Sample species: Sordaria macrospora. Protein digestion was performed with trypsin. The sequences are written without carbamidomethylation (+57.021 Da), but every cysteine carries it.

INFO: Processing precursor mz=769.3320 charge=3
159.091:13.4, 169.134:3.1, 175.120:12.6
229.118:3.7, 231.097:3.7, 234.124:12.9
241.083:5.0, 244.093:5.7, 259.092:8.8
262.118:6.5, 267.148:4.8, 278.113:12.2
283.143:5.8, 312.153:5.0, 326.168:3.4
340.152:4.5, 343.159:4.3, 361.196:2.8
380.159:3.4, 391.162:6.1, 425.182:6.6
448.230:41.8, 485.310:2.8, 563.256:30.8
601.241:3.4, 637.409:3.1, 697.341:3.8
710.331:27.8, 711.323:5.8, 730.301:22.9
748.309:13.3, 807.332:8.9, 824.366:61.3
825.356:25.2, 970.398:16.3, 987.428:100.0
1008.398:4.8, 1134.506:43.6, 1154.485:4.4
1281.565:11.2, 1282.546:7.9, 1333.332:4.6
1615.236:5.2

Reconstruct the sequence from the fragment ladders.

Precursor m/z 769.3320 at 3+ works out to 2304.974 Da neutral mass.

y series (read from the C-terminus; start 19.018, water plus a proton):
y1 175.120: +156.102 = R
y2 361.196: +186.076 = W
y3 448.230: +87.034 = S
y4 563.256: +115.026 = D
y5 710.331: +147.075 = F
y6 824.366: +114.035 = N
y7 987.428: +163.062 = Y
y8 1134.506: +147.078 = F
y9 1281.565: +147.059 = F
Interval from the last y ion to the full peptide (MH+): 1024.42 = a stretch of undetermined residues

We read the b series from the N-terminus, starting from a proton (1.007):
b2 259.092: +258.085 = maybe E + E
b? 601.241: +342.149 = a stretch of undetermined residues
b? 748.309: +147.068 = F

Joining the ladders at b 748.309 and y 1281.565: 277.11 = a gap that may be N + Y (this step gives no order)

From these steps alone: [258.085][342.149]F[277.11]FFYNFDSWR.

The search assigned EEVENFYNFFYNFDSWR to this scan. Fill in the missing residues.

- EE: calculated 258.085, observed 258.085
- VEN: calculated 342.154, observed 342.149
- YN: calculated 277.106, observed 277.11
Peptide mass: 2304.975 Da (calculated).

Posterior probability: 0.99
Annotated peaks:
| m/z | ion |
|---|---|
| 175.12 | y1 |
| 361.20 | y2 |
| 448.23 | y3 |
| 563.26 | y4 |
| 710.33 | y5 |
| 824.37 | y6 |
| 987.43 | y7 |
| 1134.51 | y8 |
| 1281.57 | y9 |
| 259.09 | b2 |
| 601.24 | b5 |
| 748.31 | b6 |
| 807.33 | y6-17 |
| 970.40 | y7-17 |
| 241.08 | b2-18 |
| 340.15 | b3-18 |
| 730.30 | b6-18 |
| 1008.40 | b8-17 |
| 1154.49 | b9-18 |
| 231.10 | a2 |
| 229.12 | EV internal |
| 234.12 | NF-28 internal |
| 244.09 | EN internal |
| 262.12 | NF internal |
| 278.11 | YN internal |
| 343.16 | VEN internal |
| 391.16 | ENF internal |
| 425.18 | NFY internal |
| 159.09 | imm(W) |